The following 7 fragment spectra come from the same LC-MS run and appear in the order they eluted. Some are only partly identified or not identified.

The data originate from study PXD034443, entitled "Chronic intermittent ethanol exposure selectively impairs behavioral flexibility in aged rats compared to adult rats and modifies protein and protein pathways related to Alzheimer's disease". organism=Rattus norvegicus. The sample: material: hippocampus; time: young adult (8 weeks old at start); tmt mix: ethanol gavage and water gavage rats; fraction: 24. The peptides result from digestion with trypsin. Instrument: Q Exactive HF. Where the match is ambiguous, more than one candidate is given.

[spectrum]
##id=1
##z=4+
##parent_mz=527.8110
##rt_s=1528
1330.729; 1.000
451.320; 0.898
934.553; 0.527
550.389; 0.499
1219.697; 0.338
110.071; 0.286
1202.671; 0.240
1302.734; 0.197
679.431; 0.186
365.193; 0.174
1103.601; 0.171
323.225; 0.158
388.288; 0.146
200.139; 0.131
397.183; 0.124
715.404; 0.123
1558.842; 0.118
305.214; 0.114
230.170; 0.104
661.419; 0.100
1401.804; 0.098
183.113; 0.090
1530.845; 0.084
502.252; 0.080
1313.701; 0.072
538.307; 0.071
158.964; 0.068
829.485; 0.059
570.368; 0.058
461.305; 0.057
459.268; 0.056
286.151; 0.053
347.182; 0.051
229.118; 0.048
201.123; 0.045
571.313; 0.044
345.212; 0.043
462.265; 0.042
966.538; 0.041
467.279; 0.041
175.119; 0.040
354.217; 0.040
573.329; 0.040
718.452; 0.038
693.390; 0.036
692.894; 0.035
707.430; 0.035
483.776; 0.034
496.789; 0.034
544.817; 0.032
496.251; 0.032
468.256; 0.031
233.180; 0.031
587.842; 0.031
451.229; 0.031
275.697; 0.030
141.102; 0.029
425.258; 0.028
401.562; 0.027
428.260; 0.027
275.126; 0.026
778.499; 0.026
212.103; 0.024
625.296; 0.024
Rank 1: no confident match

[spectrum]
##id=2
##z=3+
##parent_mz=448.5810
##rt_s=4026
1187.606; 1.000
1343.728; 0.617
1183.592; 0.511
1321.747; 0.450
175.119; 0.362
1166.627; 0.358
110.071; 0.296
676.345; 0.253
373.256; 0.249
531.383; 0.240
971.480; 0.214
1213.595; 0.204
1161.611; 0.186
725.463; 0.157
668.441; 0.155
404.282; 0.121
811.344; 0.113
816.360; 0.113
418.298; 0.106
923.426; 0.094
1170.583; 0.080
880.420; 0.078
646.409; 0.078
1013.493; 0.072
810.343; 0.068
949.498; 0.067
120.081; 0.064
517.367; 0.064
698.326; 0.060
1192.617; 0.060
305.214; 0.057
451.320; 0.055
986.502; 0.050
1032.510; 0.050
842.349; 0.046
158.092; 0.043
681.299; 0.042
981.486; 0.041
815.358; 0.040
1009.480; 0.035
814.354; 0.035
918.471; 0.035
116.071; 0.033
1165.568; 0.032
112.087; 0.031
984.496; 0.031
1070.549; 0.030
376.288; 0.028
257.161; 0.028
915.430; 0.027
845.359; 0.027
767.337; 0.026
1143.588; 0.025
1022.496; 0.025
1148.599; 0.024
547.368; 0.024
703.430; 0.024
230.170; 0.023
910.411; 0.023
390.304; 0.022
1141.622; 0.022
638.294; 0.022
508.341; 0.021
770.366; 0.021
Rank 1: none found

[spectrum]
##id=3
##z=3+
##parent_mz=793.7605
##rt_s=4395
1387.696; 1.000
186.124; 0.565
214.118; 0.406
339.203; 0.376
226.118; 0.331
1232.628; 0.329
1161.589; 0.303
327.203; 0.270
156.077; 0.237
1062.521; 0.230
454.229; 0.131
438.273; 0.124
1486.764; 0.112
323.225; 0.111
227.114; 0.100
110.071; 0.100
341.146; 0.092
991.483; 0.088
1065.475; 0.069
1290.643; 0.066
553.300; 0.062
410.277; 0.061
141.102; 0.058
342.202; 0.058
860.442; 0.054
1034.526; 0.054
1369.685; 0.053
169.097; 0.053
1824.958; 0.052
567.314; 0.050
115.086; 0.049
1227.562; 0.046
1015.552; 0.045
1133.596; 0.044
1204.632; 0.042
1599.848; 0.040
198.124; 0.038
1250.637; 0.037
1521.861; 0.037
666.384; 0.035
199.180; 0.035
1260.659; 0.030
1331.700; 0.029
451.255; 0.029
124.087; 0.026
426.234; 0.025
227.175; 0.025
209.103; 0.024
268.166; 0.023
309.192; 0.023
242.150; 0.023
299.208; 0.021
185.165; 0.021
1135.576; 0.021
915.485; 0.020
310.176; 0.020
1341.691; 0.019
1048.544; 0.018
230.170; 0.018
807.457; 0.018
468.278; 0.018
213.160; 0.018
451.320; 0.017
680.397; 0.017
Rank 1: unassigned

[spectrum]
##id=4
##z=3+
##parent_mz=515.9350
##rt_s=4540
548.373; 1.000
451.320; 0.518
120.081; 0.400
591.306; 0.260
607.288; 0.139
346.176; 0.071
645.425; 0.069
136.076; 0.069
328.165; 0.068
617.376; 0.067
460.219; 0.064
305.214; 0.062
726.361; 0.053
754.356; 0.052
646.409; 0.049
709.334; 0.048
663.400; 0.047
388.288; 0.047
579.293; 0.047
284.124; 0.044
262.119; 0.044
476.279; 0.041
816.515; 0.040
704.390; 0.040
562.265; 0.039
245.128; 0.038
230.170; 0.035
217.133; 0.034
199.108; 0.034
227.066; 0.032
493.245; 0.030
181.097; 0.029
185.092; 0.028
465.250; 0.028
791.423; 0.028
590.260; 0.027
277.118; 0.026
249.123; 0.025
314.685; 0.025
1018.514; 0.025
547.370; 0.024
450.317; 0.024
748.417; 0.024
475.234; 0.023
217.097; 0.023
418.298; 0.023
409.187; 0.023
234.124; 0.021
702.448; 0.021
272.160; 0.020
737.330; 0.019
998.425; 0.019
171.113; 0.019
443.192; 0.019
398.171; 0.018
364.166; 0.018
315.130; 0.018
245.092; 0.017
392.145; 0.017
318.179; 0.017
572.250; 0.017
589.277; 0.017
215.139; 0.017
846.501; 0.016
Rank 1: no confident match

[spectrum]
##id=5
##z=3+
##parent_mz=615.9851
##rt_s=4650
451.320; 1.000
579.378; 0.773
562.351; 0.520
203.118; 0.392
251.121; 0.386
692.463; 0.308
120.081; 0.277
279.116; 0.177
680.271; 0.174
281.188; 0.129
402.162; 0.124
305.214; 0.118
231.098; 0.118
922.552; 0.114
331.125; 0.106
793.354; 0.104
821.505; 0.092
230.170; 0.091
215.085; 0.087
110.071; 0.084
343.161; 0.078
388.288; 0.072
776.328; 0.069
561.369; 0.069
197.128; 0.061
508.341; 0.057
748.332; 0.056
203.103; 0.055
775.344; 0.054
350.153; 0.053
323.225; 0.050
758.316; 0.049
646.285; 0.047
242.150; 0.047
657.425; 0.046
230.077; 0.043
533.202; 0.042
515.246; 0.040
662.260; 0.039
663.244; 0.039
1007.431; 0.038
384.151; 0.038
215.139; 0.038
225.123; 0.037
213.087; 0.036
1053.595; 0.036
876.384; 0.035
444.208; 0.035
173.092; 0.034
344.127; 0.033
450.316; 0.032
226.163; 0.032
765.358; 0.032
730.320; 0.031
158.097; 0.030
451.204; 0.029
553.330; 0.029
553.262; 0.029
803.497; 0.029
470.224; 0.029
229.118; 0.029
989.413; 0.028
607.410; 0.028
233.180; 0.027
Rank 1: none found

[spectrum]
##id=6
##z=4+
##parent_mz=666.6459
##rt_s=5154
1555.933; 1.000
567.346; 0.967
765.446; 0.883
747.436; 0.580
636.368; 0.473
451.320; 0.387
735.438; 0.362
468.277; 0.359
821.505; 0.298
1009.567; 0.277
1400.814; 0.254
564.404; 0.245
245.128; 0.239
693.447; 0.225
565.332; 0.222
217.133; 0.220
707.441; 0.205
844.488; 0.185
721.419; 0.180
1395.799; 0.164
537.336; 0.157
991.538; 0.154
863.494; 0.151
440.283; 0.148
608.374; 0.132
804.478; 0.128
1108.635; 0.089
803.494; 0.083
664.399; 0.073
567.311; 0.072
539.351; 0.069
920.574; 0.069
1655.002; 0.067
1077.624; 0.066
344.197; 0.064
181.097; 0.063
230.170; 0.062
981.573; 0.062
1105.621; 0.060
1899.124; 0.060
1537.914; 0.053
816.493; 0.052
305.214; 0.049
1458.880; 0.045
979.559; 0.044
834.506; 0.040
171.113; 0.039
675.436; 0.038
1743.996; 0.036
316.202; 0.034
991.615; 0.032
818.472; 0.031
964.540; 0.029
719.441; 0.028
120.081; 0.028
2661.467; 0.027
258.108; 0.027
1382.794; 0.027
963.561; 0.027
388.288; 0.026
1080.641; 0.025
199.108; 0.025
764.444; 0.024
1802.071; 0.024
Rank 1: no confident match

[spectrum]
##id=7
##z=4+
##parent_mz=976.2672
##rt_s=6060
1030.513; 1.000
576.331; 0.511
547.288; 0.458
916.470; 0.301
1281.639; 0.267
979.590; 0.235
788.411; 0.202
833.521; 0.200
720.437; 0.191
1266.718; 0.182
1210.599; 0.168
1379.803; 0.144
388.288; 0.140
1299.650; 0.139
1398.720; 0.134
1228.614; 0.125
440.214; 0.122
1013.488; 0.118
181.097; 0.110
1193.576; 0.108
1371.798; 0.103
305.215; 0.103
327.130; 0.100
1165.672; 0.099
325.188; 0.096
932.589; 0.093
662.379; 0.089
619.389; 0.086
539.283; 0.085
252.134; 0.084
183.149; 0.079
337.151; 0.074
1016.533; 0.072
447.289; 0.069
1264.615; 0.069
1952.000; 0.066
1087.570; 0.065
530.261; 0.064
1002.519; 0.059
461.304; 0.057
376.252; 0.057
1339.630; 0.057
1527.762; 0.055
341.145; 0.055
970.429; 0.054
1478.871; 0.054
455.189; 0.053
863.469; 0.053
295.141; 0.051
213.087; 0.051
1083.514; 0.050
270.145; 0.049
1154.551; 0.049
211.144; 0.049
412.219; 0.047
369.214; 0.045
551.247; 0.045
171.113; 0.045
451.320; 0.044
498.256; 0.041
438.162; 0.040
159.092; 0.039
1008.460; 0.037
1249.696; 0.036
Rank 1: unidentified